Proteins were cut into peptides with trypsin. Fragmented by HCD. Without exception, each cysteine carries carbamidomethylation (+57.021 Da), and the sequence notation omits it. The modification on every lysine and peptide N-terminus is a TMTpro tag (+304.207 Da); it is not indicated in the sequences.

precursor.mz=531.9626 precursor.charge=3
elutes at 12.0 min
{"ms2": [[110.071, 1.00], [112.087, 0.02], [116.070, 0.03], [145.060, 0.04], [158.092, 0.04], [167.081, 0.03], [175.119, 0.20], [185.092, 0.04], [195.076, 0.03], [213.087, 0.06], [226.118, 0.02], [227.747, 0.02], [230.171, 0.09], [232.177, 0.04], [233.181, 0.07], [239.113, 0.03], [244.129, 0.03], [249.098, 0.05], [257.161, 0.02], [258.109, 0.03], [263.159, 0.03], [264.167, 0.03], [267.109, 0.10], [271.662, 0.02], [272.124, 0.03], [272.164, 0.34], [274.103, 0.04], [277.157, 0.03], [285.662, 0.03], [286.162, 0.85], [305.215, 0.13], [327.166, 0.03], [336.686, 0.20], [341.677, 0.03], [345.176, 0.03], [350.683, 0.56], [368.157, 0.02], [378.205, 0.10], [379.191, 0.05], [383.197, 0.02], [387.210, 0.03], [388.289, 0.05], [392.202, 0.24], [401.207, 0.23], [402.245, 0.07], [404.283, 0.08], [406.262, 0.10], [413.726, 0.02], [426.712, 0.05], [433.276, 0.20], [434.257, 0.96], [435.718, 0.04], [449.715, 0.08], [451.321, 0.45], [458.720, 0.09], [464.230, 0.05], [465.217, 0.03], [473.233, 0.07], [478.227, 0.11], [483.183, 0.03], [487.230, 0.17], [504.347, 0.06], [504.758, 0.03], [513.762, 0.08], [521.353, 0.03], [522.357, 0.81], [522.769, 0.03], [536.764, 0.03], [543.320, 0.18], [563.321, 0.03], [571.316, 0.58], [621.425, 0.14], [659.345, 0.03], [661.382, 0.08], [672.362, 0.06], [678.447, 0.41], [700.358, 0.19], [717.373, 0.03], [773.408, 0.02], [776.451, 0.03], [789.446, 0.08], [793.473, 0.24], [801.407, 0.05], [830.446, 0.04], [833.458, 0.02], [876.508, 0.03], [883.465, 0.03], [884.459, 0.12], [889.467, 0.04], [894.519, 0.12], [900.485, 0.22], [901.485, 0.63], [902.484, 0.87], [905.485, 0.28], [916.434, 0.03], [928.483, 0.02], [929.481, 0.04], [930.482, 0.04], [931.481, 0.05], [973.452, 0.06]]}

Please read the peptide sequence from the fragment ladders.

The 3+ precursor ion, m/z 531.9626, has neutral mass 1592.866 Da.

y fragments, read from the C-terminus, starting with one water and one proton (19.018):
y1 451.321: +432.303 = K(+304.21)
y2 522.357: +71.036 = A
y3 621.425: +99.068 = V
y4 678.447: +57.022 = G
y5 793.473: +115.026 = tentatively D
y6 894.519: +101.046 = T
Delta mass, final y ion to intact peptide (MH+): 699.35 = an open gap

b ladder from the N-terminus, baseline proton = 1.007:
b1 434.257: +433.250 = E with the terminal +304.21
b2 571.316: +137.059 = H
b3 700.358: +129.042 = E
b4 801.407: +101.049 = T
b5 916.434: +115.027 = tentatively D
b6 973.452: +57.018 = G
Final b -> MH+ less water: 602.41 = an open gap

Reading, N- to C-terminus: EHET[115.027 Da]GVAK (unresolved stretches are given as masses).

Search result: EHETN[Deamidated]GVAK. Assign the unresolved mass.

N[Deamidated] accounts for the 115.027 gap (calc. 115.027).
Peptide mass: 1592.866 Da (calculated).

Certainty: 0.99
Identified fragments:
ion	m/z
H immonium	110.071
int. HE-CO	239.113
int. HE-H2O	249.098
int. HE	267.109
int. N[Deamidated]GV	272.124
int. TN[Deamidated]G	274.103
b2-H2O++	277.157
b2++	286.162
tag ion	305.215
b3-H2O++	341.677
b3++	350.683
int. HET	368.157
b4-H2O++	392.202
b4++	401.207
a1	406.262
b1	434.257
b5-H2O++	449.715
y1	451.321
b5++	458.720
b6-H2O++	478.227
int. HETN[Deamidated]	483.183
b6++	487.230
y2-H2O	504.347
y2	522.357
b7++	536.764
a2	543.320
b2	571.316
y3	621.425
a3	672.362
y4	678.447
b3	700.358
a4	773.408
y5-NH3	776.451
y5	793.473
b4	801.407
y6-H2O	876.508
y6	894.519
b5	916.434
b6	973.452